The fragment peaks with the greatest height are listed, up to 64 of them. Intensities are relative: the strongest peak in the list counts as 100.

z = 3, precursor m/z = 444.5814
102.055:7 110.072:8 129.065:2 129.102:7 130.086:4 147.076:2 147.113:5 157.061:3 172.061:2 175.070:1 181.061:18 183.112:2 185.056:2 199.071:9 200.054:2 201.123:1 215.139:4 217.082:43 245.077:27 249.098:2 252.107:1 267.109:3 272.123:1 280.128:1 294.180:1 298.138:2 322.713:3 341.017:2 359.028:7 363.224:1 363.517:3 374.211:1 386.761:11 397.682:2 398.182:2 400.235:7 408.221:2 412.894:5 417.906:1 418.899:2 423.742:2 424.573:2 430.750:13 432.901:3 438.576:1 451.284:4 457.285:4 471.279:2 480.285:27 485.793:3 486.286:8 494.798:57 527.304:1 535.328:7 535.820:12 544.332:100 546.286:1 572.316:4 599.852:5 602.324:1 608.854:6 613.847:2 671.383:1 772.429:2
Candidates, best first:
  DEVSESRRLLK (high)
Theoretical neutral mass: 1330.7205 Da; Error: +1.4 ppm; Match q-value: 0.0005
Annotated peaks:
- 102.055: imm E
- 129.102: y1-18
- 130.086: y1-17
- 147.113: y1
- 217.082: a2
- 245.077: b2
- 363.224: y9^3+
- 386.761: y6^2+
- 438.576: parent-18^3+
- 451.284: y7^2+
- 485.793: y8-18^2+
- 486.286: y8-17^2+
- 494.798: y8^2+
- 535.328: y9-18^2+
- 535.820: y9-17^2+
- 544.332: y9^2+
- 599.852: y10-18^2+
- 608.854: y10^2+

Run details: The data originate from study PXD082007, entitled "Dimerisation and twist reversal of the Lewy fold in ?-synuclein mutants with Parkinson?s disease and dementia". Biological source: Homo sapiens. Experimental condition: material: brain; extract: sarkosyl-insoluble fraction; method: label-free LC-MS/MS, Q Exactive Plus. The protein sample was treated with trypsin for digestion. These are HCD spectra.